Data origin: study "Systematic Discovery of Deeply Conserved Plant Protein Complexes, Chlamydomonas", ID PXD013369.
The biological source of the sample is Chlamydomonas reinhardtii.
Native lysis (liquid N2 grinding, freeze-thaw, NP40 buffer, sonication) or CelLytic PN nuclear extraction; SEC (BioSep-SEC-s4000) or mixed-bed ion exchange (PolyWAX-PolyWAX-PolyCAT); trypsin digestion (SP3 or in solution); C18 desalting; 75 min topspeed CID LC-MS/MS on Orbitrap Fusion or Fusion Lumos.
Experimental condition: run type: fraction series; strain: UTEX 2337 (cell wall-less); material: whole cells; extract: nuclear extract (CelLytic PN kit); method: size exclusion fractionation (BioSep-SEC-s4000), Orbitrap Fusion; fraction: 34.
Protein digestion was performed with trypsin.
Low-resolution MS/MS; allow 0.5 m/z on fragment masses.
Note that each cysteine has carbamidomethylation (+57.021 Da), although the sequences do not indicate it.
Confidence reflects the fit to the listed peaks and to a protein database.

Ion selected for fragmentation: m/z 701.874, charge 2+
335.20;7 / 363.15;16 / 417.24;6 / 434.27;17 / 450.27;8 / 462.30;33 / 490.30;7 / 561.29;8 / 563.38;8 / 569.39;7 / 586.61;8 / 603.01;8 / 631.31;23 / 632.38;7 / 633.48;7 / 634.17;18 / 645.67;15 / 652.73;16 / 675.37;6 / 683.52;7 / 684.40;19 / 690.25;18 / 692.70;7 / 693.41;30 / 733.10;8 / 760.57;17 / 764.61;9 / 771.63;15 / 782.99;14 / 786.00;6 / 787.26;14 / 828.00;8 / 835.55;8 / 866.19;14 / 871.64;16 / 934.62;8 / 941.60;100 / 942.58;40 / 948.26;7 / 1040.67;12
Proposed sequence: AAGYVPVLAASMPR - probable
Mods: none
Molecular formula: C63H103N17O17S
Calculated mass: 1401.7439 Da
Matched intensity: 43%
Bonds covered: 5 of 13
From protein: Tubby C-terminal domain-containing protein (CHLRE_12g520650v5, A8J5Y5)
Organism: Chlamydomonas reinhardtii
Observed mass: 1401.733 Da
Peak labels: 490.30 [y4] | 561.29 [y5 +A] | 632.38 [y6 +A] | 941.60 [y9 +PVL] | 1040.67 [y10 +V] | 363.15 [b4] | 462.30 [b5 +V] | 771.63 [b8 +PVL] | 335.20 [a4] | 434.27 [a5] | 942.58 [y9 13C]